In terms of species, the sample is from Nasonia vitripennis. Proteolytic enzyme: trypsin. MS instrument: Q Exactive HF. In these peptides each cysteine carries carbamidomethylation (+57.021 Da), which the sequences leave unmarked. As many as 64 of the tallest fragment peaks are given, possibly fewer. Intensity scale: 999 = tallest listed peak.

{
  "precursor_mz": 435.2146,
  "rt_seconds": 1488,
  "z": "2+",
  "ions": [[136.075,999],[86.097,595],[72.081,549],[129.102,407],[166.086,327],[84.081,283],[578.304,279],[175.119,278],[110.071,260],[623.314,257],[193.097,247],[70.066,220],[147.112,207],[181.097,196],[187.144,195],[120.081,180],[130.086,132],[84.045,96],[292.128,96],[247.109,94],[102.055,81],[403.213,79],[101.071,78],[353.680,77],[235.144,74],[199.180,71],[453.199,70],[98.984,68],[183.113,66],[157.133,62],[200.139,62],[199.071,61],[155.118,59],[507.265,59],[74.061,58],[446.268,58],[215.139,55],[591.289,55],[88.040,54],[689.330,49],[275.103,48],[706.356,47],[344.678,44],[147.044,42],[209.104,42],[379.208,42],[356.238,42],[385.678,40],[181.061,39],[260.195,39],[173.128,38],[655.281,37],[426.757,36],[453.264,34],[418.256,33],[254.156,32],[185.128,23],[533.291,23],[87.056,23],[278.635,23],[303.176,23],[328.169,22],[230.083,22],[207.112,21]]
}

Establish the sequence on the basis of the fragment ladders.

Since the precursor at m/z 435.2146 has charge 2+, its neutral mass is 868.415 Da.

y series, read from the C-terminus, starting from water plus a proton (19.018):
y1 175.119: +156.101 = R
y3 379.208: +204.089 = a gap, perhaps F + G
y4 507.265: +128.057 = Q
y5 578.304: +71.039 = A
y6 706.356: +128.052 = Q
Subtract the last y ion from the whole peptide (MH+): 163.07 = Y

That gives YQAQ<gap 204.089>R; these steps do not settle the rest.

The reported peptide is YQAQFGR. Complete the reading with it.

The gap of 204.089 is FG, calculated 204.090.
The peptide's calculated mass is 868.419 Da.

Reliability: 0.90
Matched peaks:
84.045 → imm. Q-NH3
101.071 → imm. Q
120.081 → imm. F
136.075 → imm. Y
175.119 → y1
275.103 → b2-NH3
292.128 → b2
353.680 → y6^2
379.208 → y3
507.265 → y4
578.304 → y5
689.330 → y6-NH3
706.356 → y6